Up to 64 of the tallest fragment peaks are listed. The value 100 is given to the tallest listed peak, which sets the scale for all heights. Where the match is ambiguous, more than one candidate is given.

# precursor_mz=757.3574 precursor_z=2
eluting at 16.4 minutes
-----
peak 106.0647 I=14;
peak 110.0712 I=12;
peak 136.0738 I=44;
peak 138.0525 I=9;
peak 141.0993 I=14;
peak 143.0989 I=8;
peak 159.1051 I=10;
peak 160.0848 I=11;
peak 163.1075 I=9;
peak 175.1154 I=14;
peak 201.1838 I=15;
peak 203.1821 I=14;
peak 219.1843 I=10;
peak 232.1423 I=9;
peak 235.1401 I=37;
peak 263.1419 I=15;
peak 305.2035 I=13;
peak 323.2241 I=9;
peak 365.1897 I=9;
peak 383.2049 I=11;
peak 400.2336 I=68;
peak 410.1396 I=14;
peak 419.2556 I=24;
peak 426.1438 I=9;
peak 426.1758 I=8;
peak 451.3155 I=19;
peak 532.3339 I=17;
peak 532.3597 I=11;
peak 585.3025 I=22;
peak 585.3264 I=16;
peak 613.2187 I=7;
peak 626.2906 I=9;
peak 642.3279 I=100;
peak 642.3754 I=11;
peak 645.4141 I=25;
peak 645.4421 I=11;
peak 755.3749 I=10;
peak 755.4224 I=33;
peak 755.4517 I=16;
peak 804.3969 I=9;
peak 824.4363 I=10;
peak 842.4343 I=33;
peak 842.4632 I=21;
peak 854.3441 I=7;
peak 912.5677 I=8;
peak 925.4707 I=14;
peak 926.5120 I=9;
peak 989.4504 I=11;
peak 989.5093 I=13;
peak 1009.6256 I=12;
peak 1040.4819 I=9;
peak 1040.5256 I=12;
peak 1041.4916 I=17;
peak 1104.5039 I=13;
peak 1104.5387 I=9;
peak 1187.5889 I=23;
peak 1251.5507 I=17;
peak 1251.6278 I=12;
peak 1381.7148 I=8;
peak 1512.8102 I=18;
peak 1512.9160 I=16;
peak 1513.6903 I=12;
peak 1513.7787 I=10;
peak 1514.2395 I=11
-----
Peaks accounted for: 136.07 = Y immonium, 232.14 = y2, 235.14 = a2, 263.14 = b2, 383.20 = y4-NH3, 400.23 = y4, 410.14 = internal FDM[Oxidation], 585.30 = y6, 626.29 = y12++, 642.33 = y7, 755.42 = y8, 824.44 = y9-H2O, 842.43 = y9, 1104.50 = y11
Interpretation: VYFDM[Oxidation]SIGGQPAGR
P(correct): 0.99
Not ruled out: n/a
PTMs: oxidation on M5 | Molecular formula: C66H100N18O21S | Monoisotopic mass: 1512.7031 Da | Backbone bonds with an ion: 8 of 13 | Stretches of unproven order: V1-Y2, D4-M5, G9-Q10, P11-A12, G13-R14

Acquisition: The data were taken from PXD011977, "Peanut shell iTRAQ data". The origin of the sample is Arachis hypogaea. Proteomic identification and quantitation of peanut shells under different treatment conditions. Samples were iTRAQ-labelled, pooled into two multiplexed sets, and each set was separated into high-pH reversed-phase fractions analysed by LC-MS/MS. Experimental condition: run type: fraction series; material: shell; extract: high-pH reversed-phase peptide fraction; itraq channels: mixed treatment conditions. The enzyme used for digestion was trypsin. Run on TripleTOF 5600.